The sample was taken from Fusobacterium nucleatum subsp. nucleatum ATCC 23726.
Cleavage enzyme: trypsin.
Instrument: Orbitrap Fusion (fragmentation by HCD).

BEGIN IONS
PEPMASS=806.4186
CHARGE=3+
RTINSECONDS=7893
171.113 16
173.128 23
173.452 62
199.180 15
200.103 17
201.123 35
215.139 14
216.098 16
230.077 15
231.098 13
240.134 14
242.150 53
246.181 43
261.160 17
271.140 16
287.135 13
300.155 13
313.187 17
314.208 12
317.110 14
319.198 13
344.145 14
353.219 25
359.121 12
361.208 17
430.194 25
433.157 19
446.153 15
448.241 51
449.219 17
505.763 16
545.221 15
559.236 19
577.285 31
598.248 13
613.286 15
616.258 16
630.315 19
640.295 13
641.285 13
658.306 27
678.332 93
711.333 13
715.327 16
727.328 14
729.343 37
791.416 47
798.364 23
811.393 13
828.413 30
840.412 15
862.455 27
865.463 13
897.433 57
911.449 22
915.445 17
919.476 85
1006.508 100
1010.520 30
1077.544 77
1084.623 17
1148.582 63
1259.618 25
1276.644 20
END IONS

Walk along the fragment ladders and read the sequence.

The precursor ion (m/z 806.4186, charge 3+) has a neutral mass of 2416.234 Da.

We read the y series from the C-terminus, starting from water plus a proton (19.018):
y2 246.181: +227.163 = maybe K + V; order not shown
y3 361.208: +115.027 = D
y4 448.241: +87.033 = S
y5 577.285: +129.044 = E
y6 678.332: +101.047 = T
y7 791.416: +113.084 = L/I
y8 862.455: +71.039 = A
y9 919.476: +57.021 = G
y10 1006.508: +87.032 = S
y11 1077.544: +71.036 = A
y12 1148.582: +71.038 = A
y13 1276.644: +128.062 = Q
End of the y ladder to MH+: 1140.60 = a stretch of undetermined residues

b series, N-terminal residue first, counted from a proton (1.007):
b2 201.123: +200.116 = maybe L/I + S, or T + V; order not shown
b4 430.194: +229.071 = maybe D + N; order not shown
b5 559.236: +129.042 = E
b6 658.306: +99.070 = V
b7 729.343: +71.037 = A
b8 828.413: +99.070 = V
b9 915.445: +87.032 = S

Given the precursor mass, the b ion at 915.445 and the y ion at 1276.644 break bonds that are 226.16 apart: a mass that would fit L/I + L/I

These singly charged ions give only part of the sequence: [gap 200.116][gap 229.071]EVAVS[gap 226.16]QAASGALTESD[gap 227.163]. Any L could be I.

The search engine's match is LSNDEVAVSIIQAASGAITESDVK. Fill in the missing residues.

200.116 Da is LS, whose residues add up to 200.116.
229.071 Da is ND, whose residues add up to 229.070.
226.16 Da is II, whose residues add up to 226.168.
227.163 Da is VK, whose residues add up to 227.163.
Total: 2416.233 Da calculated, 2416.234 Da from the precursor.

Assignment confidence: very strong
Assigned peaks: [(171.113, "VA internal"), (173.128, "a2"), (200.103, "QA internal"), (201.123, "b2"), (215.139, "IT internal"), (216.098, "ASG internal"), (230.077, "ND internal"), (231.098, "TE internal"), (242.150, "IQ internal"), (246.181, "y2"), (271.140, "QAA internal"), (287.135, "AASG internal"), (300.155, "EVA internal"), (313.187, "IQA internal"), (314.208, "SII internal"), (317.110, "SND internal"), (344.145, "DEV internal"), (359.121, "NDE internal"), (361.208, "y3"), (430.194, "b4"), (433.157, "TESD internal"), (446.153, "SNDE internal"), (448.241, "y4"), (559.236, "b5"), (577.285, "y5"), (630.315, "y13-NH3++"), (640.295, "b6-H2O"), (641.285, "b6-NH3"), (658.306, "b6"), (678.332, "y6"), (711.333, "b7-H2O"), (729.343, "b7"), (791.416, "y7"), (828.413, "b8"), (862.455, "y8"), (897.433, "b9-H2O"), (915.445, "b9"), (919.476, "y9"), (1006.508, "y10"), (1010.520, "b10-H2O"), (1077.544, "y11"), (1148.582, "y12"), (1259.618, "y13-NH3"), (1276.644, "y13")]